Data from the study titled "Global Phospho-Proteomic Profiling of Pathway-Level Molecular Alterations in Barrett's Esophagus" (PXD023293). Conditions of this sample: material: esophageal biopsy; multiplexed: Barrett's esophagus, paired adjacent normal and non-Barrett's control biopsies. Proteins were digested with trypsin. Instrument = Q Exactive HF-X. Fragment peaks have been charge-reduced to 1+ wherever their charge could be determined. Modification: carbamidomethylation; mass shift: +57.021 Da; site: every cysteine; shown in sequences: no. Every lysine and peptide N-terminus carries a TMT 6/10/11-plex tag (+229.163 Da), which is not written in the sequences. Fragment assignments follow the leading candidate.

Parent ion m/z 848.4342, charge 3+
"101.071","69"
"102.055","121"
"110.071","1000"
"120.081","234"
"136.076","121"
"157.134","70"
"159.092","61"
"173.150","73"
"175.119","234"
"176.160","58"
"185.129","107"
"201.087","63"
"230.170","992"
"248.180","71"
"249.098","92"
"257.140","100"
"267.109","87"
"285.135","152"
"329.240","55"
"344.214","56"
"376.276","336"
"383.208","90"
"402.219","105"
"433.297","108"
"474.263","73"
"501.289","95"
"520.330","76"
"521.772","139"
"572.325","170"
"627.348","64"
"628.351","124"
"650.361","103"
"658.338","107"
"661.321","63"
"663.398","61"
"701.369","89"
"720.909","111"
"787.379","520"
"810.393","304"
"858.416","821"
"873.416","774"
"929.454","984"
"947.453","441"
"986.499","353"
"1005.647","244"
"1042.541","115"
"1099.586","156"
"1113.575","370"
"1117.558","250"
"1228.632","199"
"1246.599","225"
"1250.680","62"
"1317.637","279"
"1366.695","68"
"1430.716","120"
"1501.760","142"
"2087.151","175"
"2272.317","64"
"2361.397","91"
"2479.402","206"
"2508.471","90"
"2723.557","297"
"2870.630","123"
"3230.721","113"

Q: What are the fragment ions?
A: 102.055 = immonium E, 110.071 = immonium H, 120.081 = immonium F, 157.134 = int. AL-CO, 175.119 = y1, 185.129 = int. AL, 201.087 = int. EA, 230.170 = whole tag, 344.214 = b1, 650.361 = y6, 658.338 = b5, 787.379 = b6, 810.393 = y7, 858.416 = b7, 929.454 = b8, 947.453 = y8, 1042.541 = b9, 1113.575 = b10, 1117.558 = y10, 1246.599 = y11, 1317.637 = y12, 1430.716 = y13, 1501.760 = y14

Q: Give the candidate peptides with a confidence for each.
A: {"NAGGEEAALALAEGLHCGSALFR": "99%"}